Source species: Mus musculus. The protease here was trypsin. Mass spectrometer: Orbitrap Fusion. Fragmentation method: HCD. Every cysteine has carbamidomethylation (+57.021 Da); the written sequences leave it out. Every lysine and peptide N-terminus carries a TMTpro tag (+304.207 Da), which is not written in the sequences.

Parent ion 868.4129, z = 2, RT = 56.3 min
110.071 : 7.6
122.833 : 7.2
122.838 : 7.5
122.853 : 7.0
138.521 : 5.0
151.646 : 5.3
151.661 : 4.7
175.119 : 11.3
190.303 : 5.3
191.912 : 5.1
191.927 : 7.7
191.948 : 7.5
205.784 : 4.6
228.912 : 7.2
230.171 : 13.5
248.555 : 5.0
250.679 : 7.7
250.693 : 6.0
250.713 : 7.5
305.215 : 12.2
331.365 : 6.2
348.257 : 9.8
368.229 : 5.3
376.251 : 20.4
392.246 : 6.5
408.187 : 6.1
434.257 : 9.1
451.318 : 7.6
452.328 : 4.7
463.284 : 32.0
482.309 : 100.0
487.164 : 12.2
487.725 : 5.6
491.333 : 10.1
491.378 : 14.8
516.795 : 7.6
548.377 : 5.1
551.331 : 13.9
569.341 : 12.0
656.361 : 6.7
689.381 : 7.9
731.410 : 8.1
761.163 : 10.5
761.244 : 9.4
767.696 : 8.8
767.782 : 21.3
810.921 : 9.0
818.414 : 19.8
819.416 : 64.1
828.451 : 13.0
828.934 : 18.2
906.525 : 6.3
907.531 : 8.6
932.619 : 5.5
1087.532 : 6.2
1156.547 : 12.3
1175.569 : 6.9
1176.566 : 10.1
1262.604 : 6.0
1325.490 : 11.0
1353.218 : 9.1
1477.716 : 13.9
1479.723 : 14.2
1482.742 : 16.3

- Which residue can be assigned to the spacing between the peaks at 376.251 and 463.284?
  Difference 87.033, in line with serine (S) (residue mass 87.032).

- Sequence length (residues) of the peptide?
  13 amino acid residues.

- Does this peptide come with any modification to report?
  Yes, namely phosphorylation on S9.

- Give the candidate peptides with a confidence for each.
  ASPEEPGDS[+79.9663]PPLR
Confidence: very strong

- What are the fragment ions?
  482.309 y4, 463.284 b2, 376.251 b1, 551.331 y5-H3PO4, 1156.547 b9-H3PO4, 305.215 intact tag, 175.119 y1, 1176.566 y11-H3PO4 iso1, 348.257 a1, 689.381 b4, 1175.569 y11-H3PO4, 1087.532 b8, 1262.604 y12-H3PO4, 368.229 y3-NH3

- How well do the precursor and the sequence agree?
  Calculated m/z: 868.4148; error: -2.2 ppm.